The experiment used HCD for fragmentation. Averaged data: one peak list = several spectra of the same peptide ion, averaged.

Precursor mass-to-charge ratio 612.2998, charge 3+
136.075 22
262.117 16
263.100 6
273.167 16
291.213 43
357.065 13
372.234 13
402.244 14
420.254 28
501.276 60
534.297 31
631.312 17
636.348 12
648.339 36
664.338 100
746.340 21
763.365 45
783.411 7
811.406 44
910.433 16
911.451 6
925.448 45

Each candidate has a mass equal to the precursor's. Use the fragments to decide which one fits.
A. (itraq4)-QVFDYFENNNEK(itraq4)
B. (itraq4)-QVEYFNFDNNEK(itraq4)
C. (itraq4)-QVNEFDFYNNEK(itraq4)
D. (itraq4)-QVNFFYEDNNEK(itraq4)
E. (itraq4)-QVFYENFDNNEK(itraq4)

Candidate B.

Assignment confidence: very strong
What each peak is: [(291.213, "y1"), (420.254, "y2"), (534.297, "y3"), (648.339, "y4"), (763.365, "y5"), (910.433, "y6"), (273.167, "b1"), (372.234, "b2"), (501.276, "b3"), (664.338, "b4"), (811.406, "b5"), (925.448, "b6"), (402.244, "y2-H2O"), (631.312, "y4-NH3"), (746.340, "y5-NH3"), (636.348, "a4"), (783.411, "a5"), (262.117, "int FN"), (263.100, "int FD"), (136.075, "Imm-Y"), (911.451, "y6 isotope")]